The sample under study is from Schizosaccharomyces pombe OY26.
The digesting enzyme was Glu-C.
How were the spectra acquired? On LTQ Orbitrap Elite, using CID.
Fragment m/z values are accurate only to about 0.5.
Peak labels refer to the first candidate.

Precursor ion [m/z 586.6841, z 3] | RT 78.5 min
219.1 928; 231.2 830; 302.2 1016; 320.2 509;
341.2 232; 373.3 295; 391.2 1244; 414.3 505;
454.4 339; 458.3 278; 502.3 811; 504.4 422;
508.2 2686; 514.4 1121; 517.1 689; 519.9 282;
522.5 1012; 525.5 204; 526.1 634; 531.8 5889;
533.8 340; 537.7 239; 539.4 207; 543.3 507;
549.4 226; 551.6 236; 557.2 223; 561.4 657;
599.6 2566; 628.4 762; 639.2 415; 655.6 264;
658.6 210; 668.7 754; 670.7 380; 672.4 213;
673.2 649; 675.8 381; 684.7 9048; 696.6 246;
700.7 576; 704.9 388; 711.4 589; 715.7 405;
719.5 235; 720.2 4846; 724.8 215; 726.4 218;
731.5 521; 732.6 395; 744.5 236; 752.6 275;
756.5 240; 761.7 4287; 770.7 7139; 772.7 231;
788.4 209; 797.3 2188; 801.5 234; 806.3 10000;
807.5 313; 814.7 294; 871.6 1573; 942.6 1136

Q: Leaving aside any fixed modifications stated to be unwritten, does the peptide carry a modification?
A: No, none.

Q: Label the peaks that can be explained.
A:
806.3: b(17) 2+
684.7: b(14) 2+
770.7: b(16) 2+
720.2: b(15) 2+
761.7: b(16)-H2O 2+
599.6: b(12) 2+
797.3: b(17)-H2O 2+
391.2: y(4)
514.4: b(10) 2+ or b(16) 3+
302.2: y(3)-H2O
219.1: y(2)
561.4: y(6)
731.5: y(8)
320.2: y(3)
504.4: y(5)
454.4: b(4)
373.3: y(4)-H2O
341.2: b(3)
549.4: b(5)-H2O

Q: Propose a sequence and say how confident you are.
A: KVILLTGSSKGIGLATAE, almost certain